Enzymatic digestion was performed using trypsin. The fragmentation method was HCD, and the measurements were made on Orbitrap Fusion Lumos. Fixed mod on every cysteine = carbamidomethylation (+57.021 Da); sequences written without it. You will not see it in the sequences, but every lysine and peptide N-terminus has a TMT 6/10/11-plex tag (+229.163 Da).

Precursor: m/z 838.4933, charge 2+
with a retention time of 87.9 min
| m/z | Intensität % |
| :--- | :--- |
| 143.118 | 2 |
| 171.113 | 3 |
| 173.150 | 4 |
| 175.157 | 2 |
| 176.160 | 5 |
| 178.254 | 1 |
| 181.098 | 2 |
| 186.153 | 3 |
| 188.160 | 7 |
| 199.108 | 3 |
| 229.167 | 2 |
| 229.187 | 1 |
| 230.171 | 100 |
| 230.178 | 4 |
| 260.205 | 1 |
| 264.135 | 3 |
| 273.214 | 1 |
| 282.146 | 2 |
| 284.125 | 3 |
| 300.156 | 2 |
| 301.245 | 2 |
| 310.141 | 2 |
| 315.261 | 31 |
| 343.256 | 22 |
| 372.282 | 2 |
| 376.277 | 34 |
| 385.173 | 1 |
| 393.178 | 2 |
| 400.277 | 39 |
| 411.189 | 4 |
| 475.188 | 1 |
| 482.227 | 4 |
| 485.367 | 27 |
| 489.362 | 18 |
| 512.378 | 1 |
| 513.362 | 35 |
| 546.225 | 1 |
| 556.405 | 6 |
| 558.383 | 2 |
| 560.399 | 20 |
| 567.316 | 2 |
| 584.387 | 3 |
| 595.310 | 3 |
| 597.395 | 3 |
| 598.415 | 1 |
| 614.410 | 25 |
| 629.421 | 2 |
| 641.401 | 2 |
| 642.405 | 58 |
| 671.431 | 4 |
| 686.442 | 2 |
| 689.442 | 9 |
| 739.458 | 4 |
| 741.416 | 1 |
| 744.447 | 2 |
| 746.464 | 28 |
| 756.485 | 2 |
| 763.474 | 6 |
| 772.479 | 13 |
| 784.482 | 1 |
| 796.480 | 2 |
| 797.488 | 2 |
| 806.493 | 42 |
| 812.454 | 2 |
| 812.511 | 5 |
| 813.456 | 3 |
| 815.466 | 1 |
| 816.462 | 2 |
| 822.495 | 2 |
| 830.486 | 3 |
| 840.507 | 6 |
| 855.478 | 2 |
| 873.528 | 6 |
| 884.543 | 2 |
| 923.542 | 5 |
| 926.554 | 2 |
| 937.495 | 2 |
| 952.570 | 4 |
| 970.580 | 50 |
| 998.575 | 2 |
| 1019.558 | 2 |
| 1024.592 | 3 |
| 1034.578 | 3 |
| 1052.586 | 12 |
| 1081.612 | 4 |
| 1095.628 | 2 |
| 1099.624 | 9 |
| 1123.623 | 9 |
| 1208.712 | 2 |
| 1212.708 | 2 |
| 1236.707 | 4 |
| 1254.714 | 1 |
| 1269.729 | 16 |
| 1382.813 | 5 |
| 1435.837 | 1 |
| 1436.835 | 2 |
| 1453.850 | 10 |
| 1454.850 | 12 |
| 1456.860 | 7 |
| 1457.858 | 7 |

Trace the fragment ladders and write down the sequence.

The neutral mass is 1674.972 Da for the 2+ precursor at m/z 838.4933.

The y series is read from the C-terminus and starts from water plus a proton (19.018):
y1 376.277: +357.259 = K(+229.16)
y2 489.362: +113.085 = L/I
y3 560.399: +71.037 = A
y4 689.442: +129.043 = E
y 1034.578: +345.136 = residues left unassigned
MH+ - last y ion: 641.40 = residues left unassigned

b series, N-terminal residue first, counted from a proton (1.007):
b1 343.256: +342.249 = L/I with the terminal +229.16
b2 400.277: +57.021 = G
b3 513.362: +113.085 = L/I
b4 642.405: +129.043 = E
b5 739.458: +97.053 = P
b6 840.507: +101.049 = T

b 840.507 plus y 689.442 differs from the neutral mass plus two protons by 147.04 = M(+15.99)

The peptide in the match is IGLEPTM(ox)EALK, at 1674.963 Da by calculation. The ladders do not distinguish L from I.

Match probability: 99%
Identified fragments: 230.17 (intact tag) | 282.15 (internal GLE-H2O) | 300.16 (internal GLE) | 315.26 (a1) | 343.26 (b1) | 372.28 (a2) | 376.28 (y1) | 400.28 (b2) | 475.19 (internal EPTM(ox)) | 485.37 (a3) | 489.36 (y2) | 513.36 (b3) | 546.23 (internal PTM(ox)EA) | 560.40 (y3) | 614.41 (a4) | 642.41 (b4) | 671.43 (y4-H2O) | 689.44 (y4) | 739.46 (b5) | 772.48 (y5-CH4SO) | 806.49 (precursor-CH4SO++) | 812.51 (a6) | 822.50 (b6-H2O) | 840.51 (b6) | 873.53 (y6-CH4SO) | 923.54 (b7-CH4SO) | 970.58 (y7-CH4SO) | 1034.58 (y7) | 1052.59 (b8-CH4SO) | 1099.62 (y8-CH4SO) | 1123.62 (b9-CH4SO) | 1212.71 (y9-CH4SO) | 1236.71 (b10-CH4SO) | 1269.73 (y10-CH4SO)